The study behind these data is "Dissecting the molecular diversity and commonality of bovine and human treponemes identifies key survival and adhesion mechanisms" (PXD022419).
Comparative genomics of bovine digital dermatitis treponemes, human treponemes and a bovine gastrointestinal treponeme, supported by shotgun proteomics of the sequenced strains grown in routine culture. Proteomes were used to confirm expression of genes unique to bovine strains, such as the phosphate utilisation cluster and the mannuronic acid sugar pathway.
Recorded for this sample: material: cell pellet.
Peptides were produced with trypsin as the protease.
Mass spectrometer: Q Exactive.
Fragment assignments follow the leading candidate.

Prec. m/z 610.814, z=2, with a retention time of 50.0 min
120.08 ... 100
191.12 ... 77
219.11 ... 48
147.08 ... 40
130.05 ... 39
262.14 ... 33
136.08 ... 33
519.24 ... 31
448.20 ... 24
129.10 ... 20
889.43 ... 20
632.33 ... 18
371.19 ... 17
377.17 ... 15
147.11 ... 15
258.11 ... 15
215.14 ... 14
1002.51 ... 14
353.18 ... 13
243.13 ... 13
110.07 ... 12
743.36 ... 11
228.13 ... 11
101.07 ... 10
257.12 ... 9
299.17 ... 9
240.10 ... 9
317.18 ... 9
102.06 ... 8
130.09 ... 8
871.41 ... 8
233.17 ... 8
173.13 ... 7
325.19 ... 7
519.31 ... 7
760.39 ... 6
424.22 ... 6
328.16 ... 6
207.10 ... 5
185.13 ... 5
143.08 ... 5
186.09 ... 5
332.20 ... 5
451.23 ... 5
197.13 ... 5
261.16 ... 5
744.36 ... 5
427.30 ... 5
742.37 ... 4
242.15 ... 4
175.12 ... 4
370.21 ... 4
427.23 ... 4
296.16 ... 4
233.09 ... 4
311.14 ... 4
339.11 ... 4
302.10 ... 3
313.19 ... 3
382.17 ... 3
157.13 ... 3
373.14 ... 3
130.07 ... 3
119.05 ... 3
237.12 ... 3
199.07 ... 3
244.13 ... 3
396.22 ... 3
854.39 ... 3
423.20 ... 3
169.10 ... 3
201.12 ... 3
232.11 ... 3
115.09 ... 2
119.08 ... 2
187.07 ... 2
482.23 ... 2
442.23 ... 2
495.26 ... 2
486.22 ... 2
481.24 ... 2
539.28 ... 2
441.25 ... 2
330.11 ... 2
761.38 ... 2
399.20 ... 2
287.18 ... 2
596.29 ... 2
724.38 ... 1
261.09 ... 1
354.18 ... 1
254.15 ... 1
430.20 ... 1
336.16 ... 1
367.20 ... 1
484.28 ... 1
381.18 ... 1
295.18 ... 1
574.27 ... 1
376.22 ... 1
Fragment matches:
147.11	y1
262.14	y2
377.17	y3
448.20	y4
519.24	y5
632.33	y6
760.39	y7
889.43	y8
1002.51	y9
219.11	b2
332.20	b3
129.10	y1-H2O
130.09	y1-NH3
244.13	y2-H2O
430.20	y4-H2O
742.37	y7-H2O
743.36	y7-NH3
871.41	y8-H2O
191.12	a2
115.09	int(AA-CO)
143.08	int(AA)
157.13	int(LA-CO)
185.13	int(LA)
187.07	int(AD)
215.14	int(LE-CO)
233.17	int(FL-CO)
240.10	int(EQ-H2O)
242.15	int(QL)
243.13	int(LE)
258.11	int(EQ)
261.16	int(FL)
302.10	int(ADD)
313.19	int(QLA)
353.18	int(LEQ-H2O)
371.19	int(LEQ)
373.14	int(AADD)
442.23	int(EQLA)
484.28	int(LEQL)
102.06	imm. E
120.08	imm. F
Proposed peptide: AFLEQLAADDK 0.99
Matched intensity: 65%
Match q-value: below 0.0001
Measured neutral mass: 1219.613 Da
Residues whose order the peaks leave open: A1-F2